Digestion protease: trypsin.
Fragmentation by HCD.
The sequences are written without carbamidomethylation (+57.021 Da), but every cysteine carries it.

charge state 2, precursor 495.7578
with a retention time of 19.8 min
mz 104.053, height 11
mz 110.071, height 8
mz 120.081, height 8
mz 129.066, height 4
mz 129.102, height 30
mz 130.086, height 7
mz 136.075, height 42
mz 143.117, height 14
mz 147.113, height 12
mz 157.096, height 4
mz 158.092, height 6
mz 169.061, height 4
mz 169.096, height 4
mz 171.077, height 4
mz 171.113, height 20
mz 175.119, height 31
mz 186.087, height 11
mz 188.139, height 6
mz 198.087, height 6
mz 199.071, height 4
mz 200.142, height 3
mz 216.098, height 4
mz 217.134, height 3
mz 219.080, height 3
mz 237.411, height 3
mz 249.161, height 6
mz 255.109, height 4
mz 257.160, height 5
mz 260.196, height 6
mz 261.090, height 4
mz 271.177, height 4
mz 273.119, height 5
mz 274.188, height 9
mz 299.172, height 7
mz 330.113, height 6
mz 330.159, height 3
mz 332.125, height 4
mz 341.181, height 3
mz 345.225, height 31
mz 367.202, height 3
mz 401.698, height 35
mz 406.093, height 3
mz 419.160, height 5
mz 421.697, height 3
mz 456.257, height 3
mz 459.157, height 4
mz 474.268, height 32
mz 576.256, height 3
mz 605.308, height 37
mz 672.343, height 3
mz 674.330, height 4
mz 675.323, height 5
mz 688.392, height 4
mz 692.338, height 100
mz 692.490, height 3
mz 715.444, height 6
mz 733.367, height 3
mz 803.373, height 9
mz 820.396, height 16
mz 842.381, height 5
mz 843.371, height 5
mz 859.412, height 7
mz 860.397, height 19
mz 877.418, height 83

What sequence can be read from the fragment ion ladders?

The precursor ion (m/z 495.7578, charge 2+) has a neutral mass of 989.501 Da.

y series, C-terminal residue first, counted from water plus a proton (19.018):
y1 175.119: +156.101 = R
y2 274.188: +99.069 = V
y3 345.225: +71.037 = A
y4 474.268: +129.043 = E
y5 605.308: +131.040 = M
y6 692.338: +87.030 = S
y7 820.396: +128.058 = Q
y8 877.418: +57.022 = G
Remaining mass between the last y ion and MH+: 113.09 = L/I

We read the b series from the N-terminus, starting from a proton (1.007):
b2 171.113: +170.106 = a gap (could be A + V, or G + L/I, in either order)
b3 299.172: +128.059 = Q

Matched to LGQSMEAVR, 989.496 Da calc. These steps cannot tell L from I.

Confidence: high
Fragment ions: 692.338 y6; 877.418 y8; 605.308 y5; 401.698 y7-H2O++; 474.268 y4; 175.119 y1; 345.225 y3; 171.113 b2; 860.397 y8-NH3; 820.396 y7; 143.117 a2; 104.053 immonium M; 186.087 internal GQ; 803.373 y7-NH3; 274.188 y2; 299.172 b3; 859.412 y8-H2O; 198.087 internal QS-H2O; 158.092 y1-NH3; 273.119 internal GQS; 257.160 y2-NH3; 419.160 internal SMEA; 261.090 internal ME; 271.177 a3; 674.330 y6-H2O; 255.109 internal GQS-H2O; 216.098 internal QS; 332.125 internal MEA; 456.257 y4-H2O; 219.080 internal SM